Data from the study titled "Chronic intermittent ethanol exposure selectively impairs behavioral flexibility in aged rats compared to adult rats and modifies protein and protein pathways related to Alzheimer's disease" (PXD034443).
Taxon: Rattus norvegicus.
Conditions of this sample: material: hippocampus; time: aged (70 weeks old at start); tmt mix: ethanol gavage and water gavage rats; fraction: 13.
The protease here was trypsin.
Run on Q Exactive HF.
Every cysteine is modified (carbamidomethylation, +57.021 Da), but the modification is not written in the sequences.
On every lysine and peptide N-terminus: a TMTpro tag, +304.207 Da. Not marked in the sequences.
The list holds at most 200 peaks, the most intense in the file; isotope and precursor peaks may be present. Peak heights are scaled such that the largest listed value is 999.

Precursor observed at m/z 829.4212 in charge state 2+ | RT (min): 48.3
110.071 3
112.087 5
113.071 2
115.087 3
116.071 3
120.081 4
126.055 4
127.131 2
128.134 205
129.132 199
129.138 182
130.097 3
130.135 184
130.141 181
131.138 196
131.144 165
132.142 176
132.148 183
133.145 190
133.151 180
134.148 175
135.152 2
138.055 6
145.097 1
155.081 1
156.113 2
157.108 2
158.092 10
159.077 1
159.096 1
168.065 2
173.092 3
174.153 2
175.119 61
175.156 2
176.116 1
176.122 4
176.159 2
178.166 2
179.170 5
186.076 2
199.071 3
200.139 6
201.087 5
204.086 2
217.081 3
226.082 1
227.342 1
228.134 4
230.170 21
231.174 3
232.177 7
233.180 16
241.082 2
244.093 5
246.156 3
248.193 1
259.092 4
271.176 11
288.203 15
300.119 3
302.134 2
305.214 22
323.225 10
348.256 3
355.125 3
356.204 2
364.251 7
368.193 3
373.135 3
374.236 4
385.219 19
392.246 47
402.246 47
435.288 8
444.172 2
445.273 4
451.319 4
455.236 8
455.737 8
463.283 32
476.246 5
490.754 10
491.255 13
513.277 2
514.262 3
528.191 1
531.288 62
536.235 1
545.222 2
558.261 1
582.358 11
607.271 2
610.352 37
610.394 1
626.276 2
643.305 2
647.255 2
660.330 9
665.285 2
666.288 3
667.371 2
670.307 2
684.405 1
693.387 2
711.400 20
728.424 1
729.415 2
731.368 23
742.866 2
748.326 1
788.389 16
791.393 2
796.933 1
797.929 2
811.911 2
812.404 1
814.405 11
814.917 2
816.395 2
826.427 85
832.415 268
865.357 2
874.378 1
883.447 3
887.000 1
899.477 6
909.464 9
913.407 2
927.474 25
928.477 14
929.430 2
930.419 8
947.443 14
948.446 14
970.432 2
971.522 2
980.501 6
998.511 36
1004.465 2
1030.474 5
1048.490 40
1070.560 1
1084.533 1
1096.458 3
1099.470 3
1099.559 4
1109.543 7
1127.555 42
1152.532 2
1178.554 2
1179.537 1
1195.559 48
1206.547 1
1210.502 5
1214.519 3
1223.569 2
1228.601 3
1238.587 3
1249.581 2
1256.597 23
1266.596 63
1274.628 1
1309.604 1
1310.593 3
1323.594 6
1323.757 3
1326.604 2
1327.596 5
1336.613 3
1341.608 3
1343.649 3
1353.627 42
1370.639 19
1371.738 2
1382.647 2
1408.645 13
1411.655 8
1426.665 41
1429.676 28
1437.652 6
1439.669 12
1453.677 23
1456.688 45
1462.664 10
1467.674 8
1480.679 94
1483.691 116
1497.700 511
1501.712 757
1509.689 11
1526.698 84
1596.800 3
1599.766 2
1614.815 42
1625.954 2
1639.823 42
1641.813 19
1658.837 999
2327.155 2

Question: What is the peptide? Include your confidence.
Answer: SAFTDTAEENIR
Match confidence: 99%

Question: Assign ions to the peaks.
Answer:
| m/z | ion |
|---|---|
| 175.119 | y(1) |
| 288.203 | y(2) |
| 402.246 | y(3) |
| 531.288 | y(4) |
| 660.330 | y(5) |
| 731.368 | y(6) |
| 832.415 | y(7) |
| 947.443 | y(8) |
| 1048.490 | y(9) |
| 1195.559 | y(10) |
| 1266.596 | y(11) |
| 392.246 | b(1) |
| 463.283 | b(2) |
| 610.352 | b(3) |
| 711.400 | b(4) |
| 826.427 | b(5) |
| 927.474 | b(6) |
| 998.511 | b(7) |
| 1127.555 | b(8) |
| 1256.597 | b(9) |
| 1370.639 | b(10) |
| 157.108 | y(1)-H2O |
| 158.092 | y(1)-NH3 |
| 271.176 | y(2)-NH3 |
| 385.219 | y(3)-NH3 |
| 513.277 | y(4)-H2O |
| 514.262 | y(4)-NH3 |
| 643.305 | y(5)-NH3 |
| 814.405 | y(7)-H2O |
| 929.430 | y(8)-H2O |
| 930.419 | y(8)-NH3 |
| 1030.474 | y(9)-H2O |
| 445.273 | b(2)-H2O |
| 693.387 | b(4)-H2O |
| 909.464 | b(6)-H2O |
| 980.501 | b(7)-H2O |
| 1109.543 | b(8)-H2O |
| 1238.587 | b(9)-H2O |
| 364.251 | a(1) |
| 435.288 | a(2) |
| 582.358 | a(3) |
| 899.477 | a(6) |
| 1099.559 | a(8) |
| 1228.601 | a(9) |
| 302.134 | internal TAE |
| 355.125 | internal EEN-H2O |
| 373.135 | internal EEN |
| 444.172 | internal AEEN |
| 112.087 | immonium R-NH3 |
| 120.081 | immonium F |
| 305.214 | tag ion |
| 127.131 | reporter |
| 128.134 | reporter |
| 129.132 | reporter |
| 129.138 | reporter |
| 130.135 | reporter |
| 130.141 | reporter |
| 131.138 | reporter |
| 131.144 | reporter |
| 132.142 | reporter |
| 132.148 | reporter |
| 133.145 | reporter |
| 133.151 | reporter |
| 134.148 | reporter |
| 135.152 | reporter |
| 159.096 | y(1)-NH3 13C |
| 176.122 | y(1) 13C |
| 928.477 | b(6) 13C |
| 948.446 | y(8) 13C |